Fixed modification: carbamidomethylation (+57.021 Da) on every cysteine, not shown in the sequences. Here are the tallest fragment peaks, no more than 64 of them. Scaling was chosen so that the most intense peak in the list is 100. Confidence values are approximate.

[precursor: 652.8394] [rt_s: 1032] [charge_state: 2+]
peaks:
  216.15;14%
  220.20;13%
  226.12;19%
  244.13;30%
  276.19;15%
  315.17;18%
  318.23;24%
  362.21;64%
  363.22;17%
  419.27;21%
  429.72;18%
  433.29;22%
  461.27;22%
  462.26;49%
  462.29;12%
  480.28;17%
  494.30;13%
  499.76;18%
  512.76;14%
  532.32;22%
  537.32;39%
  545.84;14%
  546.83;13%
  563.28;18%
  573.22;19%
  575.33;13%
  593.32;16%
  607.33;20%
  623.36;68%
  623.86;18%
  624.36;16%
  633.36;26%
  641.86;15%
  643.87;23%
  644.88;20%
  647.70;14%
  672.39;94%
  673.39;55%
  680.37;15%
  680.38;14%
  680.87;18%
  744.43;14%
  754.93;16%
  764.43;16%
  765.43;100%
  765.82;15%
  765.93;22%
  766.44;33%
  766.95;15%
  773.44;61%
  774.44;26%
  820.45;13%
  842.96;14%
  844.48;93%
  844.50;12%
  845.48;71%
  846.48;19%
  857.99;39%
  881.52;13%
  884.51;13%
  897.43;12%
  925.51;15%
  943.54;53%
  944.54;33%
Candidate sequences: {"DVFVATPIN[Deamidated]AEK": 0.95}
Elemental formula: C59H93N13O20
Calculated monoisotopic mass: 1303.6660 Da
Intensity explained: 39%
Bonds covered: 8 of 11
Protein: Carboxypeptidase S (CPS1, P27614)
Location: 279-290
Taxon: Saccharomyces cerevisiae
Measured neutral mass: 1303.664 Da
Fragment matches: y2 276.19, y4 462.26, y5 575.33, y6 672.39, y7 773.44, y8 844.48, y9 943.54, y10 2+ 545.84, b3 362.21, b4 461.27, b5 532.32, b6 633.36, y9-H2O 925.51, a4 433.29, parent-H2O 2+ 643.87, b3 isotope 363.22, y7 isotope 774.44, y9 isotope 944.54

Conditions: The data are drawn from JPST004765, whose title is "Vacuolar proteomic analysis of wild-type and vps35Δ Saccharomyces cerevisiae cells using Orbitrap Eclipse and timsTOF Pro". The sample analysed here came from Saccharomyces cerevisiae. Protein digestion was performed with trypsin. Low-resolution MS/MS; allow 0.5 m/z on fragment masses.